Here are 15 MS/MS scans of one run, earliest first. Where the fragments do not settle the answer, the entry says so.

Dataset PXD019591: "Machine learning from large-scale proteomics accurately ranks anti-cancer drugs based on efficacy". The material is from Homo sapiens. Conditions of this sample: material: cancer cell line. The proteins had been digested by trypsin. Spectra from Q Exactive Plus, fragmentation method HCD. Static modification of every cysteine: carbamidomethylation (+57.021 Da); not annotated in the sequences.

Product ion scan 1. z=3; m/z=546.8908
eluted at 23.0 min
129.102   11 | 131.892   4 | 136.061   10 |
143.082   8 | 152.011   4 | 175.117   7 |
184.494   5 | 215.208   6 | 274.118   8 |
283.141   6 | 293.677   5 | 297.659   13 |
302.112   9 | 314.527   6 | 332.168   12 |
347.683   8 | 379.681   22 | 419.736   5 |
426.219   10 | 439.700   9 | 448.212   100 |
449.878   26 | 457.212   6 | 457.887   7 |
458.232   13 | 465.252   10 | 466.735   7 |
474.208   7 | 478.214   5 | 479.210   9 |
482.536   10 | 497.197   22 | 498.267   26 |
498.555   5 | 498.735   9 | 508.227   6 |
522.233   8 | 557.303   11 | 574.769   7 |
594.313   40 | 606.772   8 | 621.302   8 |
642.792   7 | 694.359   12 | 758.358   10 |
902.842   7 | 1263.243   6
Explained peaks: {"y1 +R": 175.117, "y4 +EM[Oxidation]A": 522.233, "y5 +V": 621.302, "y6 +H": 758.358, "y6²⁺": 379.681, "y7²⁺ +H": 448.212, "y8²⁺ +T": 498.735, "y10²⁺ +TD": 606.772, "y4-CH4SO": 458.232, "y5-CH4SO": 557.303, "y6-CH4SO": 694.359, "y6-CH4SO²⁺": 347.683, "y7-NH3²⁺": 439.700, "y8-CH4SO²⁺": 466.735, "y10-CH4SO²⁺": 574.769}
Best hit: S[Phospho]TSATDTHHVEM[Oxidation]AR
Confidence in the match: 0.55
Lower-ranked matches: STS[Phospho]ATDTHHVEM[Oxidation]AR - 0.25; ST[Phospho]SATDTHHVEM[Oxidation]AR - 0.20
Protein: Branched-chain alpha-ketoacid dehydrogenase kinase (BCKDK, O14874)
Protein positions: 31-44

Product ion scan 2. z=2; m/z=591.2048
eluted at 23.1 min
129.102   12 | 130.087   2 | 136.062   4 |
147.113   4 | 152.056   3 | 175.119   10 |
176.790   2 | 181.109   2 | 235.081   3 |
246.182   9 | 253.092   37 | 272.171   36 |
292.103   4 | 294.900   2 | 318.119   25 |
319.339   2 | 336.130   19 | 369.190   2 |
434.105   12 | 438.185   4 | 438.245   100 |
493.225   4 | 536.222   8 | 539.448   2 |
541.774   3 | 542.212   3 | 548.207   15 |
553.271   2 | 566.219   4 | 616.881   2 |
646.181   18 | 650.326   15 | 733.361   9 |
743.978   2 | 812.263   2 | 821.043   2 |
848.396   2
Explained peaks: {"y1 +R": 175.119, "y2 +P": 272.171, "y4 +PS[Phospho]": 536.222, "b2 +HD": 253.092, "b3 +T[Phospho]": 434.105, "b5 +PD": 646.181, "y4-H3PO4": 438.245, "y5-H3PO4": 553.271, "y6-H3PO4": 650.326, "b2-H2O": 235.081, "b3-H3PO4": 336.130, "b5-H3PO4": 548.207, "b7-H3PO4": 812.263, "p-H3PO4²⁺": 542.212}
Best hit: HDT[Phospho]PDPS[Phospho]PR
Confidence in the match: 0.99
Lower-ranked matches: -
Modified residues: phosphorylation on T3 and phosphorylation on S7
Bond coverage: 5 of 8
Protein: BUD13 homolog (BUD13, Q9BRD0)
Protein positions: 145-153

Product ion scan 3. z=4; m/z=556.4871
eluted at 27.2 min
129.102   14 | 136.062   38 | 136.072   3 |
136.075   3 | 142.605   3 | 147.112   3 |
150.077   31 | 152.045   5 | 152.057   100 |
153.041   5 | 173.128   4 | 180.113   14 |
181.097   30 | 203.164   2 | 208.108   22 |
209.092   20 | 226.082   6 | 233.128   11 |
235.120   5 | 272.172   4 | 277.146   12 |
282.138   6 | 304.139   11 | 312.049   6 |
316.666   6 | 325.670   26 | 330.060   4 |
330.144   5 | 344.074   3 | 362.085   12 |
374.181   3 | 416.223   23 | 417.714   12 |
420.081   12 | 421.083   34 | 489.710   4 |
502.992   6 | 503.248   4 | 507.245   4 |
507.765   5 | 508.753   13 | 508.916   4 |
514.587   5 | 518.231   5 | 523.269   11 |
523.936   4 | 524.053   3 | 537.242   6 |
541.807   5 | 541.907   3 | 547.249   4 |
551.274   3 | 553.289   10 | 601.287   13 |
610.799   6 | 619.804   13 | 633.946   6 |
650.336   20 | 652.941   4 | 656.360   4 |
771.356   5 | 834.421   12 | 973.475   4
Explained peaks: {"y2 +PR": 272.172, "y4 +GS": 416.223, "y5 +H": 553.289, "y5²⁺": 277.146, "y6 +P": 650.336, "y6²⁺": 325.670, "y8 +PS": 834.421, "y8²⁺": 417.714, "y6-H2O²⁺": 316.666, "y11-H3PO4²⁺": 551.274, "y12-H3PO4²⁺": 619.804, "b2-H2O": 208.108, "b2-NH3": 209.092, "immonium Y": 136.075}
Best hit: QPPYS[Phospho]PHHS[Phospho]PTPSPHGSPR
Confidence in the match: 0.40
Lower-ranked matches: QPPYS[Phospho]PHHSPT[Phospho]PSPHGSPR - 0.40; something unlisted - 0.20

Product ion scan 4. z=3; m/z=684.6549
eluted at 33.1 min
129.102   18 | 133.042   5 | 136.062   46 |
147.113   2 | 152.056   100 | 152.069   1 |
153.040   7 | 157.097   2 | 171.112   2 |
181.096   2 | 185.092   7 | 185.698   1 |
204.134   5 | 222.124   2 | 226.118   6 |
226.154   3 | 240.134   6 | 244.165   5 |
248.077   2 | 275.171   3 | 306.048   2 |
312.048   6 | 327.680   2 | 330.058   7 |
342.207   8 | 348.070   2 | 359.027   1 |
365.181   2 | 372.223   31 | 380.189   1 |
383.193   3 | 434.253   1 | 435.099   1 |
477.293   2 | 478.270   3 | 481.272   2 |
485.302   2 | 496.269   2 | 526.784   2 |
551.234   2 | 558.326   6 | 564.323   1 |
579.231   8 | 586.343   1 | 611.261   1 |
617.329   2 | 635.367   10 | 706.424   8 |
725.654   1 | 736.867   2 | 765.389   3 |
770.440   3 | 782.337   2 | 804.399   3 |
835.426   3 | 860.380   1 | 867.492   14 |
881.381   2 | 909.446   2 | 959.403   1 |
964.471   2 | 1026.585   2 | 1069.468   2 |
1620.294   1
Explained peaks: {"y1 +K": 147.113, "y2 +G": 204.134, "y3 +A": 275.171, "y4 +P": 372.223, "y7²⁺ +PTI": 342.207, "y8 +S": 770.440, "y9 +P": 867.492, "y9²⁺": 434.253, "b8": 881.381, "y1-H2O": 129.102, "y17-H2O²⁺": 860.380, "immonium C(cam)": 133.042}
Best hit: KVSSSS[Phospho]PQSGCPSPTIPAGK
Confidence in the match: 0.70
Lower-ranked matches: KVSSS[Phospho]SPQSGCPSPTIPAGK - 0.15; KVSS[Phospho]SSPQSGCPSPTIPAGK - 0.05; KVS[Phospho]SSSPQSGCPSPTIPAGK - 0.05
Protein: Putative Polycomb group protein ASXL2 (ASXL2, Q76L83)
Protein positions: 134-153

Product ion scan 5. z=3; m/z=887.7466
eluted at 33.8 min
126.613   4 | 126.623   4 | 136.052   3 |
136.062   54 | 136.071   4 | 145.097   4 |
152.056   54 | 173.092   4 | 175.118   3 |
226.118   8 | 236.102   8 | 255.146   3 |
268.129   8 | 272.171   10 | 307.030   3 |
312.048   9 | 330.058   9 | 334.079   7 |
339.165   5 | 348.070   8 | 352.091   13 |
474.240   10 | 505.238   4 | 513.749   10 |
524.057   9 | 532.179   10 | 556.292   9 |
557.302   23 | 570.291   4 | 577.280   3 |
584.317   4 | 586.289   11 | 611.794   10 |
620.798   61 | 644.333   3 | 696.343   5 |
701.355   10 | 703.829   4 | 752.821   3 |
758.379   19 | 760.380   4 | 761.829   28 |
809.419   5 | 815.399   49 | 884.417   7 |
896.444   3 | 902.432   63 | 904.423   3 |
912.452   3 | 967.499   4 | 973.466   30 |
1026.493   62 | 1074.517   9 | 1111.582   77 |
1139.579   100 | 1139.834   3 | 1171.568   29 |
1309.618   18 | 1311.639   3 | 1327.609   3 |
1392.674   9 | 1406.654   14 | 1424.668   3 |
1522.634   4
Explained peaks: {"y1 +R": 175.118, "y2 +P": 272.171, "y5 +PTS": 557.302, "y6 +S": 644.333, "y7 +G": 701.355, "y8 +G": 758.379, "y9 +G": 815.399, "y10 +S": 902.432, "y11 +A": 973.466, "y12 +T": 1074.517, "y13 +P": 1171.568, "y13²⁺": 586.289, "y16²⁺ +PSS[Phospho]": 761.829, "b2 +AT": 173.092, "b6": 584.317, "b10": 912.452, "b11 +N": 1026.493, "b11²⁺": 513.749, "b12 +I": 1139.579, "b12²⁺": 570.291, "y2-NH3": 255.146, "y10-H2O": 884.417, "y13-H2O²⁺": 577.280, "y14-H3PO4²⁺": 620.798, "y15-H3PO4": 1327.609, "y16-H3PO4": 1424.668, "y16-H2O²⁺": 752.821, "b3-H2O": 226.118, "b11-NH3²⁺": 505.238, "b15-H3PO4": 1392.674, "a2": 145.097, "a12": 1111.582, "internal-PSS[Phospho]-H2O": 334.079, "internal-PSS[Phospho]": 352.091}
Best hit: ATASPRPSSGNIPSS[Phospho]PTASGGGSPTSPR
Confidence in the match: 0.85
Lower-ranked matches: ATASPRPSSGNIPS[Phospho]SPTASGGGSPTSPR - 0.10
Modified residues: phosphorylation on S15
Bond coverage: 16 of 27
Protein: Bridging integrator 2 (BIN2, Q9UBW5)
Protein positions: 422-449

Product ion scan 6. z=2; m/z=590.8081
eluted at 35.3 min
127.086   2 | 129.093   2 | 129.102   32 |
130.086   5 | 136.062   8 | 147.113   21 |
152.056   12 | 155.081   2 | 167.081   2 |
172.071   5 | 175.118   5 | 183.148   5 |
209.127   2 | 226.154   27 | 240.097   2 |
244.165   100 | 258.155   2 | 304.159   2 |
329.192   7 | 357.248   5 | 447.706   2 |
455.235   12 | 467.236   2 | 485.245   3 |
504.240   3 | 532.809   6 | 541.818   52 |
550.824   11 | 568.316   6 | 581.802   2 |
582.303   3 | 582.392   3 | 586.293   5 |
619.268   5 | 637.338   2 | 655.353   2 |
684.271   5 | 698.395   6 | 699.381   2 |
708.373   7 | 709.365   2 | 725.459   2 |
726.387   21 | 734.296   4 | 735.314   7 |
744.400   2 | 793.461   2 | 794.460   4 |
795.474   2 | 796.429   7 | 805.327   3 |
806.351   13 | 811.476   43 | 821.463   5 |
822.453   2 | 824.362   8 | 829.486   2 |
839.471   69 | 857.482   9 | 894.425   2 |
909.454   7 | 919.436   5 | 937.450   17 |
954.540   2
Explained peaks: {"y1 +K": 147.113, "y2 +P": 244.165, "y3 +L": 357.248, "b2 +RT": 258.155, "b7": 824.362, "b8 +L": 937.450, "y1-H2O": 129.102, "y1-NH3": 130.086, "y2-H2O": 226.154, "y9-NH3²⁺": 504.240, "b4-H3PO4": 455.235, "b5-H3PO4": 568.316, "b6-H3PO4": 655.353, "b6-H2O": 735.314, "b7-H3PO4": 726.387, "b7-H2O": 806.351, "b8-H3PO4": 839.471, "b8-H2O": 919.436, "a8": 909.454, "p-H3PO4²⁺": 541.818, "p-H2O²⁺": 581.802, "p-H2O²⁺ 13C": 582.303}
Best hit: RTQS[Phospho]LSALPK
Confidence in the match: 0.95
Lower-ranked matches: -
Modified residues: phosphorylation on S4
Bond coverage: 4 of 9
Protein: Protein capicua homolog (CIC, Q96RK0)
Protein positions: 1079-1088

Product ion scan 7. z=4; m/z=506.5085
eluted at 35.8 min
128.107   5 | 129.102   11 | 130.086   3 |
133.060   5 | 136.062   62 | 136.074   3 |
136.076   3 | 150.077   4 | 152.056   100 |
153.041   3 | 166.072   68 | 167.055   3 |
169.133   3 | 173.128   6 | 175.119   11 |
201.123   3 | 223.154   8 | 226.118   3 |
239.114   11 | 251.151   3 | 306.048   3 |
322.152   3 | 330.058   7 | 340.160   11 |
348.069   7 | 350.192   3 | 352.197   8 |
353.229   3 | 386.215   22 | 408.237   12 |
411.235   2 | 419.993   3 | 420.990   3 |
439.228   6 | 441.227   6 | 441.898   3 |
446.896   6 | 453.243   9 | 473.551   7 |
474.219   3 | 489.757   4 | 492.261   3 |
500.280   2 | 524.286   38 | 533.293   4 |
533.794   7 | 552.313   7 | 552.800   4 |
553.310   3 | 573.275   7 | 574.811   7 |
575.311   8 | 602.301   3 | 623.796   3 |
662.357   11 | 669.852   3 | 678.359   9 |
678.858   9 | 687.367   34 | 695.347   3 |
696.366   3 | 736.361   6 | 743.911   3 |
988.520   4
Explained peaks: {"y1 +R": 175.119, "y3 +PN": 386.215, "y9²⁺": 573.275, "y10²⁺ +T": 623.796, "y12²⁺ +PQ": 736.361, "b2 +VT": 201.123, "b4 +TH": 439.228, "b5 +I": 552.313, "y6-H3PO4": 695.347, "y9-H3PO4²⁺": 524.286, "y10-H3PO4²⁺": 574.811, "y12-H3PO4²⁺": 687.367, "y13-H3PO4²⁺": 743.911, "a2": 173.128, "a4": 411.235, "internal-TTH-H2O": 322.152, "internal-TTH": 340.160, "internal-THI": 352.197, "internal-PVR": 353.229, "internal-TTHI": 453.243, "y10-H3PO4²⁺ 13C": 575.311}
Best hit: VTTHIPQTPVRPET[Phospho]PNR
Confidence in the match: 0.98
Lower-ranked matches: -
Modified residues: phosphorylation on T14
Bond coverage: 7 of 16
Protein: Transcription initiation factor TFIID subunit 3 (TAF3, Q5VWG9)
Protein positions: 326-342

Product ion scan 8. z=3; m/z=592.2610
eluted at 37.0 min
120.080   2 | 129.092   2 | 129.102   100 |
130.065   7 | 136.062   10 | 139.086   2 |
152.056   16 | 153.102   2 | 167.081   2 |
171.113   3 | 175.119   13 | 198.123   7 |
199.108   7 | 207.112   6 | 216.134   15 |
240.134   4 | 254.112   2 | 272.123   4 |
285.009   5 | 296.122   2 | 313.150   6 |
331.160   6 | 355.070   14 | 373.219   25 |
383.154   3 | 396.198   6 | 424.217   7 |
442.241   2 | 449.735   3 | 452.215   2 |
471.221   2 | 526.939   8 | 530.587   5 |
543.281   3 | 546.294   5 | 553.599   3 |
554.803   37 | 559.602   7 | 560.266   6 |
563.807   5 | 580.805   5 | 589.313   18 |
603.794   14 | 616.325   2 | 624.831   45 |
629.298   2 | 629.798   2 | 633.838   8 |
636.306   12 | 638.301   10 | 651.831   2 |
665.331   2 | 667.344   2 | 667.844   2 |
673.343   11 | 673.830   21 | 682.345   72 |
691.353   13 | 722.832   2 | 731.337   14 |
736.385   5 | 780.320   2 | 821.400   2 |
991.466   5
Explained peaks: {"y1 +R": 175.119, "y3 +PT": 373.219, "y9²⁺": 603.794, "y12²⁺ +DAS[Phospho]": 780.320, "b2 +SK": 216.134, "b3 +D": 331.160, "y4-H3PO4": 442.241, "y7-H3PO4²⁺": 449.735, "y9-H3PO4²⁺": 554.803, "y10-H3PO4²⁺": 638.301, "y11-H3PO4²⁺": 673.830, "y12-H3PO4²⁺": 731.337, "b2-H2O": 198.123, "b2-NH3": 199.108, "b3-H2O": 313.150, "b5-H3PO4": 471.221, "p-H3PO4³⁺": 559.602}
Best hit: SKDAS[Phospho]PINRWS[Phospho]PTR
Confidence in the match: 0.99
Lower-ranked matches: -
Modified residues: phosphorylation on S5 and phosphorylation on S11
Bond coverage: 5 of 13
Protein: Serine/threonine-protein kinase PRP4 homolog (PRP4K, Q13523)
Protein positions: 427-440

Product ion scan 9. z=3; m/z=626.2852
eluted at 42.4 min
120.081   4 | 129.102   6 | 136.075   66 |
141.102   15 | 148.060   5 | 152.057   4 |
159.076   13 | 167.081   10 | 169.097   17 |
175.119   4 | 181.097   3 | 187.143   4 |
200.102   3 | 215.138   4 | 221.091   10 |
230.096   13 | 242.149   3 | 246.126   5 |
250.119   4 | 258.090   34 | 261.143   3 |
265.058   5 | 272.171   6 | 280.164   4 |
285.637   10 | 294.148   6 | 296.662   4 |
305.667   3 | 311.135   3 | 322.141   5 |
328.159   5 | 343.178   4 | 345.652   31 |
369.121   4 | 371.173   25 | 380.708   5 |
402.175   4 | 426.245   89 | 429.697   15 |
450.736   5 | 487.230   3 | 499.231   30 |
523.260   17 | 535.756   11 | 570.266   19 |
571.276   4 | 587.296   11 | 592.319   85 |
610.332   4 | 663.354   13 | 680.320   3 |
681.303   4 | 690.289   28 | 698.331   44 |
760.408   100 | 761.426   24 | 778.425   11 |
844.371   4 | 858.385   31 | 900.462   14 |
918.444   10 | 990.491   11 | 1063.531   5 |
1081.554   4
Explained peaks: {"y1 +R": 175.119, "y2 +P": 272.171, "y4 +PG": 426.245, "y6 +PS[Phospho]": 690.289, "y6²⁺": 345.652, "y8 +PA": 858.385, "y8²⁺": 429.697, "b2 +PC": 258.090, "b3 +I": 371.173, "b4 +Q": 499.231, "b5 +A": 570.266, "b6 +Q": 698.331, "y6-H3PO4": 592.319, "y6-H3PO4²⁺": 296.662, "y7-H3PO4": 663.354, "y8-H3PO4": 760.408, "y8-H3PO4²⁺": 380.708, "b6-H2O": 680.320, "b6-NH3": 681.303, "b7-NH3": 844.371, "a2": 230.096, "a3": 343.178, "internal-PA-CO": 141.102, "internal-GT": 159.076, "internal-PA": 169.097, "internal-QA": 200.102, "internal-YG": 221.091, "internal-IQ": 242.149, "internal-PS[Phospho]": 265.058, "internal-YGT": 322.141, "internal-QAQ": 328.159, "immonium Y": 136.075}
Best hit: PCIQAQYGTPAPS[Phospho]PGPR
Confidence in the match: 0.99
Lower-ranked matches: -
Modified residues: phosphorylation on S13
Bond coverage: 10 of 16
Protein: Nuclear receptor subfamily 4immunitygroup A member 1 (NR4A1, P22736)
Protein positions: 2-18

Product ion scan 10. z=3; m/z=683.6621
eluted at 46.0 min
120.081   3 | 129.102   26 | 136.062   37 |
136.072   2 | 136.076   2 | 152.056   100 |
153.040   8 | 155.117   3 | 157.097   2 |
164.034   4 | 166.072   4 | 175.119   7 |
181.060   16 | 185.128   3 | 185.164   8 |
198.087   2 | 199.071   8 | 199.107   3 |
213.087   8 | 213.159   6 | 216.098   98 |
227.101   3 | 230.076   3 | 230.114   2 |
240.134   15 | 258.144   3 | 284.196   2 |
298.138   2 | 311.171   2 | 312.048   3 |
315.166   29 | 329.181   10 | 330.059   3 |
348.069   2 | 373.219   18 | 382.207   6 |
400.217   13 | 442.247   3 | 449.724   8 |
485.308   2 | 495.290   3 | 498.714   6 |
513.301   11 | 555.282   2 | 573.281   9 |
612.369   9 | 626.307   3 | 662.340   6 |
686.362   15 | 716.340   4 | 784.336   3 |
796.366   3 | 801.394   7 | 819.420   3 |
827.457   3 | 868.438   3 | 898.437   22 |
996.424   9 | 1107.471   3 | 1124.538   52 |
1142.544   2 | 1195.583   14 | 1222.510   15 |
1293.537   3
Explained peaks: {"y1 +R": 175.119, "y3 +PT": 373.219, "y6 +LMS[Phospho]": 784.336, "y8 +PD": 996.424, "y8²⁺": 498.714, "y10 +PE": 1222.510, "y11 +A": 1293.537, "b2 +SQ": 216.098, "b3 +V": 315.166, "b8": 827.457, "y4-H3PO4": 442.247, "y5-H3PO4": 573.281, "y6-H3PO4": 686.362, "y7-H3PO4": 801.394, "y8-H3PO4": 898.437, "y8-H3PO4²⁺": 449.724, "y10-H3PO4": 1124.538, "y11-H3PO4": 1195.583, "y12-H3PO4²⁺": 662.340, "b2-H2O": 198.087, "b2-NH3": 199.071, "b3-NH3": 298.138, "internal-IA": 185.128, "internal-VI-CO": 185.164, "internal-PT": 199.107, "internal-PD": 213.087, "internal-VI": 213.159, "internal-PE": 227.101, "internal-EK-H2O": 240.134, "internal-EK": 258.144, "internal-VIA": 284.196, "internal-AEK-H2O": 311.171, "internal-AEK": 329.181, "internal-AEKA": 400.217}
Best hit: SQVIAEKAPEPDLMS[Phospho]PTR
Confidence in the match: 0.99
Lower-ranked matches: -
Modified residues: phosphorylation on S15
Bond coverage: 8 of 17
Protein: Dedicator of cytokinesis protein 5 (DOCK5, Q9H7D0)
Protein positions: 1742-1759

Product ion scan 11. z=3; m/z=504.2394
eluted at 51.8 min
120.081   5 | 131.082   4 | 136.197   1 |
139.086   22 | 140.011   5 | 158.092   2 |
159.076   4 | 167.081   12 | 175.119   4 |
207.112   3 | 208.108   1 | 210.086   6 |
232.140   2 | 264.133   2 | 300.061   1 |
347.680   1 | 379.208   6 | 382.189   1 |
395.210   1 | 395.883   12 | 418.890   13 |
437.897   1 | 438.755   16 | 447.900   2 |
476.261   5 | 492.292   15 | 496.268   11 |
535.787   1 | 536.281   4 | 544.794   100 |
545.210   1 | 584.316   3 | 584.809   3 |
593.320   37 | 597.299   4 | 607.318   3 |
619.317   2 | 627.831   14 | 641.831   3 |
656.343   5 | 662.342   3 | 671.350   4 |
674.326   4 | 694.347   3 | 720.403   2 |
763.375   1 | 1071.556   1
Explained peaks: {"y1 +R": 175.119, "y2 +G": 232.140, "y3 +F": 379.208, "y4 +I": 492.292, "y5 +D": 607.318, "y6 +I": 720.403, "y7²⁺ +R": 438.755, "y8²⁺ +D": 496.268, "y9²⁺ +P": 544.794, "y10²⁺ +P": 593.320, "y10³⁺": 395.883, "b2 +AS": 159.076, "y1-NH3": 158.092, "y9-NH3": 1071.556, "y9-H2O²⁺": 535.787, "y9-NH3²⁺": 536.281, "y10-H2O²⁺": 584.316, "y10-NH3²⁺": 584.809, "y11-H3PO4²⁺": 627.831, "y12-H3PO4²⁺": 671.350, "a2": 131.082, "internal-PDRID": 597.299, "internal-PPDRID": 694.347, "immonium F": 120.081}
Best hit: ASS[Phospho]PPDRIDIFGR
Confidence in the match: 0.99
Lower-ranked matches: -
Modified residues: phosphorylation on S3
Bond coverage: 11 of 12
Protein: Arginine and glutamate-rich protein 1 (ARGLU1, Q9NWB6)
Protein positions: 75-87

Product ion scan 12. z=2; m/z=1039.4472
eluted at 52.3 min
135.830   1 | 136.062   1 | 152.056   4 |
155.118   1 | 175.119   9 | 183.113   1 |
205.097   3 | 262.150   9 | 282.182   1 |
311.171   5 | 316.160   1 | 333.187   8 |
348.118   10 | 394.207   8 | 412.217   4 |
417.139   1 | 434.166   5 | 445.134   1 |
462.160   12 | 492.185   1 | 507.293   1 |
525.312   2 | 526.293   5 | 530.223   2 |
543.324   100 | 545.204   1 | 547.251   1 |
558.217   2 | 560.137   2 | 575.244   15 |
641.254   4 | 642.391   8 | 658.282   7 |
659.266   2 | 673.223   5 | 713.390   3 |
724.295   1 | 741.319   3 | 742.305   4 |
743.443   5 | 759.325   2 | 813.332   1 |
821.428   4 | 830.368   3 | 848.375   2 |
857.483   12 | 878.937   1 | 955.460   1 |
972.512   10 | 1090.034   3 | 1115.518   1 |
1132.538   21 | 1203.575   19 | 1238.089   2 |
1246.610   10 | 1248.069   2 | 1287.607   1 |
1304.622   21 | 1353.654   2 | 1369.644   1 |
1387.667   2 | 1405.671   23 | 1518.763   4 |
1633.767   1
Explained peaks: {"y1 +R": 175.119, "y2 +S": 262.150, "y3 +A": 333.187, "y5 +PL": 543.324, "y6 +V": 642.391, "y7 +T": 743.443, "y8 +N": 857.483, "y9 +D": 972.512, "y10 +C": 1132.538, "y11 +A": 1203.575, "y12 +T": 1304.622, "y13 +T": 1405.671, "y14 +L": 1518.763, "b4": 560.137, "b5 +L": 673.223, "y3-NH3": 316.160, "y5-H2O": 525.312, "y5-NH3": 526.293, "y10-NH3": 1115.518, "y12-NH3": 1287.607, "y13-H2O": 1387.667, "b3-H3PO4": 348.118, "b4-H3PO4": 462.160, "b5-H3PO4": 575.244, "b8-H3PO4": 848.375, "internal-PLA": 282.182, "internal-NTVP": 412.217, "internal-TTAC": 434.166}
Best hit: S[Phospho]YDNLTTACDNTVPLASR
Confidence in the match: 0.99
Lower-ranked matches: -
Modified residues: phosphorylation on S1
Bond coverage: 13 of 17
Protein: Phosphatidylinositol-3,5-bisphosphate 3-phosphatase MTMR3 (MTMR3, Q13615)
Protein positions: 613-630

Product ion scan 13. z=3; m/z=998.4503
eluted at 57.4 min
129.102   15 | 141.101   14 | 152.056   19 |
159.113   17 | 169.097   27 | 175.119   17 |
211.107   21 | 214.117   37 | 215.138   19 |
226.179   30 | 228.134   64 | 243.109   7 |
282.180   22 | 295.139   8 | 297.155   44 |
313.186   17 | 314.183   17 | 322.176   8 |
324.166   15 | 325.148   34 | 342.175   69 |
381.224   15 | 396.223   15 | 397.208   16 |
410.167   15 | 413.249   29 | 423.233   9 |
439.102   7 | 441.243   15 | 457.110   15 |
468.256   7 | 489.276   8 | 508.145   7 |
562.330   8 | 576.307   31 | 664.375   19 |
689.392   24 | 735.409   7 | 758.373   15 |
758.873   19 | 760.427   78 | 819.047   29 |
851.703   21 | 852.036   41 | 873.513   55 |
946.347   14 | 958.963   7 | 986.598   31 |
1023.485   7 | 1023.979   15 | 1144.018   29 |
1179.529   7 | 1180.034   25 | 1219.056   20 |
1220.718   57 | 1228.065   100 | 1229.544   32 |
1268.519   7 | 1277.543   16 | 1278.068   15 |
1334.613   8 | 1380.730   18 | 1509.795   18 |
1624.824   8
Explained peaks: {"y1 +R": 175.119, "y4 +SLN": 489.276, "y5 +S": 576.307, "y6 +L": 689.392, "y7 +A": 760.427, "y8 +I": 873.513, "y9 +L": 986.598, "y10²⁺ +H": 562.330, "y11 +P": 1220.718, "y12 +C": 1380.730, "y13 +E": 1509.795, "y14 +D": 1624.824, "y16²⁺ +YE": 958.963, "y17²⁺ +E": 1023.485, "b2 +VQ": 228.134, "b4 +GG": 342.175, "b5 +V": 441.243, "y20-H3PO4²⁺": 1144.018, "y21-H3PO4²⁺": 1179.529, "y22-H3PO4²⁺": 1228.065, "y22-NH3²⁺": 1268.519, "y25-H3PO4²⁺": 1334.613, "b2-NH3": 211.107, "b4-H2O": 324.166, "b4-NH3": 325.148, "b5-H2O": 423.233, "a4": 314.183, "a5": 413.249, "internal-PA-CO": 141.101, "internal-PA": 169.097, "internal-GGV": 214.117, "internal-QGG": 243.109, "internal-PAGS[Phospho]D": 508.145, "y17²⁺ 13C": 1023.979}
Best hit: VQGGVPAGS[Phospho]DEYEDECPHLIALSSLNR
Confidence in the match: 0.99
Lower-ranked matches: -
Modified residues: phosphorylation on S9
Bond coverage: 17 of 26
Protein: Serine/threonine-protein kinase RIO2 (RIOK2, Q9BVS4)
Protein positions: 434-460

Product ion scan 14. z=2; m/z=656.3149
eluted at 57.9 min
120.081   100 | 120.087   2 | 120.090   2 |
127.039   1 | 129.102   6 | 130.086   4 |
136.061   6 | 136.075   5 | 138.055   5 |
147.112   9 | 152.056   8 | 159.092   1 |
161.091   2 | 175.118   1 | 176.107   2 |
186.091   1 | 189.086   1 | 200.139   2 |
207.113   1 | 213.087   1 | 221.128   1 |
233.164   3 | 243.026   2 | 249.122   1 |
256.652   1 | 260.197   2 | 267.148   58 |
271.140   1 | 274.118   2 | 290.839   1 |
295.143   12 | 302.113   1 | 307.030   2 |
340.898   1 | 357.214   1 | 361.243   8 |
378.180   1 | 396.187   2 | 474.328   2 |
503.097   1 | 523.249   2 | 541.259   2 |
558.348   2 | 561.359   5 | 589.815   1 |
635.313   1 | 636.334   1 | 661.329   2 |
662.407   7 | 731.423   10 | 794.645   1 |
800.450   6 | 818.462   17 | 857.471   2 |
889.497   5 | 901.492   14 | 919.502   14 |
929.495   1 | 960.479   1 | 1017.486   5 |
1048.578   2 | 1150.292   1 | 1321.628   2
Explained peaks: {"y1 +K": 147.112, "y2 +L": 260.197, "y3 +T": 361.243, "y4 +L": 474.328, "y5 +S": 561.359, "y6 +T": 662.407, "y9 +TSS[Phospho]": 1017.486, "b2 +FF": 295.143, "b3 +T": 396.187, "y1-H2O": 129.102, "y1-NH3": 130.086, "y7-H3PO4": 731.423, "y8-H3PO4": 818.462, "y9-H3PO4": 919.502, "b3-H2O": 378.180, "a2": 267.148, "internal-TS-CO": 161.091, "internal-TS": 189.086, "internal-FT-CO": 221.128, "internal-FT": 249.122, "immonium F": 120.081}
Best hit: FFTSS[Phospho]TSLTLK
Confidence in the match: 0.70
Lower-ranked matches: FFTS[Phospho]STSLTLK - 0.30
Protein: Nuclear pore complex protein Nup88 (NUP88, Q99567)
Protein positions: 164-174

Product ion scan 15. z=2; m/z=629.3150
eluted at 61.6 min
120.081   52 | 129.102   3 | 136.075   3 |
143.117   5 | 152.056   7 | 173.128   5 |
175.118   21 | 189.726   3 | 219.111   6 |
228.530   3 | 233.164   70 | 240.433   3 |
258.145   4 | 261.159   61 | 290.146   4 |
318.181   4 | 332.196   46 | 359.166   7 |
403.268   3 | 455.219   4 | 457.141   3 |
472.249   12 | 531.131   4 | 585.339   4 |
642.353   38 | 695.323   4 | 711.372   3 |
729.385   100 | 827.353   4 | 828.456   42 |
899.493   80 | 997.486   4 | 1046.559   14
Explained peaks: {"y1 +R": 175.118, "y2 +D": 290.146, "y3 +S[Phospho]": 457.141, "b2 +IF": 261.159, "b3 +A": 332.196, "y3-H3PO4": 359.166, "y4-H3PO4": 472.249, "y5-H3PO4": 585.339, "y6-H3PO4": 642.353, "y7-H3PO4": 729.385, "y8-H3PO4": 828.456, "y9-H3PO4": 899.493, "y10-H3PO4": 1046.559, "a2": 233.164, "internal-FA": 219.111, "internal-AVS": 258.145, "internal-FAV": 318.181, "immonium F": 120.081}
Best hit: IFAVSGLIS[Phospho]DR
Confidence in the match: 0.99
Lower-ranked matches: -
Modified residues: phosphorylation on S9
Bond coverage: 5 of 10
Protein: E3 ubiquitin-protein ligase RNF220 (RNF220, Q5VTB9)
Protein positions: 186-196